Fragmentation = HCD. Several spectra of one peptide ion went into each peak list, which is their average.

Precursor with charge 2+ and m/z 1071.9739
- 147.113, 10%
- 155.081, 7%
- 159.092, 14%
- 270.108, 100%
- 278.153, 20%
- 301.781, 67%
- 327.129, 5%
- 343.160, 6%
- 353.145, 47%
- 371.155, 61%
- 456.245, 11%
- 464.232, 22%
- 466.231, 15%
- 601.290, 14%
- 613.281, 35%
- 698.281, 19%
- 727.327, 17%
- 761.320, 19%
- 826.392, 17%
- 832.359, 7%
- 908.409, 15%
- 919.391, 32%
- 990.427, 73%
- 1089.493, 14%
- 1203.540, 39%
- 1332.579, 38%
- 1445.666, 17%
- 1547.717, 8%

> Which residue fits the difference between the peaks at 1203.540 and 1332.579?
The gap equals 129.039 and corresponds to glutamate (E), which has a residue mass of 129.043.

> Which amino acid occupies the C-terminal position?
Lysine (K)

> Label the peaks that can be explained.
y1+ 147.113 | y2+ 278.153 | y3+ 464.232 | y4+ 601.290 | y5+ 761.320 | y6+ 832.359 | y7+ 919.391 | y8+ 990.427 | y9+ 1089.493 | y10+ 1203.540 | y11+ 1332.579 | y12+ 1445.666 | y16++ 908.409 | b7+ 698.281 | int PG 155.081 | int PGD 270.108 | int ENV 343.160 | int PGDT 371.155 | int LENV 456.245 | int PGDTLE 613.281 | W immonium 159.092

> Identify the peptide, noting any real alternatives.
- C(pyrocam)ALPGDTLENVASAC(cam)HWMK [0.99]

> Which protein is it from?
Hydroxyethylthiazole kinase (thiM, P76423), residues 211 to 229.